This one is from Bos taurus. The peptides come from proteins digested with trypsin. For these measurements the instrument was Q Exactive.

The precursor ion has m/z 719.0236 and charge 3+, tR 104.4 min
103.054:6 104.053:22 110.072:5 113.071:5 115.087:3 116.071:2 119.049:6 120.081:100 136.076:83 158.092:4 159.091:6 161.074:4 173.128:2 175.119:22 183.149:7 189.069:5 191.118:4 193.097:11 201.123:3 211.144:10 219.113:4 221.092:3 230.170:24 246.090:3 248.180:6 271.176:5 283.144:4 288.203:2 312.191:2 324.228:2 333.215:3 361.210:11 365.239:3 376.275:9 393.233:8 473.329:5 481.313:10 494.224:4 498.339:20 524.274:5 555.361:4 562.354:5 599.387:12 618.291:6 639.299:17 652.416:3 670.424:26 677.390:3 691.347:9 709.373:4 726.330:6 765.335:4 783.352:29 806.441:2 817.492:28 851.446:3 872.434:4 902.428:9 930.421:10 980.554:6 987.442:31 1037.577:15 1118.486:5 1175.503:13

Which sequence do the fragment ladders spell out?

The 3+ precursor ion, m/z 719.0236, has neutral mass 2154.049 Da.

Start at 19.018 (water plus a proton) and follow the y series from the C-terminus:
y1 175.119: +156.101 = R
y2 288.203: +113.084 = L/I
y4 498.339: +210.136 = a gap, perhaps L/I + P
y5 599.387: +101.048 = T
y6 670.424: +71.037 = A
y7 817.492: +147.068 = F
y8 980.554: +163.062 = Y
y9 1037.577: +57.023 = G
Step from the final y ion to the whole peptide (MH+): 1117.48 = an unresolved gap

The b series is read from the N-terminus and starts from a proton (1.007):
b1 393.233: +392.226 = Y with the terminal +229.16
b2 524.274: +131.041 = M
b3 639.299: +115.025 = D
b4 726.330: +87.031 = S
b5 783.352: +57.022 = G
b6 930.421: +147.069 = F
b7 987.442: +57.021 = G
b8 1118.486: +131.044 = M
b9 1175.503: +57.017 = G

Putting the steps together: [TMT6plex]-YMDSGFGMGYFAT(210.136 Da)LR. This is not a full sequence. L stands for leucine or isoleucine, which have the same mass.

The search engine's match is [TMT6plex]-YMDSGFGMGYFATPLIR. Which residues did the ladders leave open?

The gap of 210.136 is PL, calculated 210.137.
Its calculated mass is 2154.048 Da, and the precursor gives 2154.049.

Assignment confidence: confident
Peak labels:
y1	175.119
y2	288.203
y4	498.339
y5	599.387
y6	670.424
y7	817.492
y8	980.554
y9	1037.577
b1	393.233
b2	524.274
b3	639.299
b4	726.330
b5	783.352
b6	930.421
b7	987.442
b8	1118.486
b9	1175.503
y1-NH3	158.092
y2-NH3	271.176
y4-NH3	481.313
y6-H2O	652.416
b5-H2O	765.335
a1	365.239
a6	902.428
int. GM-CO	161.074
int. PL-CO	183.149
int. GM	189.069
int. FA-CO	191.118
int. GY-CO	193.097
int. PL	211.144
int. FA	219.113
int. GY	221.092
int. GMG	246.090
int. TPL	312.191
int. PLI	324.228
Imm-M	104.053
Imm-F	120.081
Imm-Y	136.076
whole tag	230.170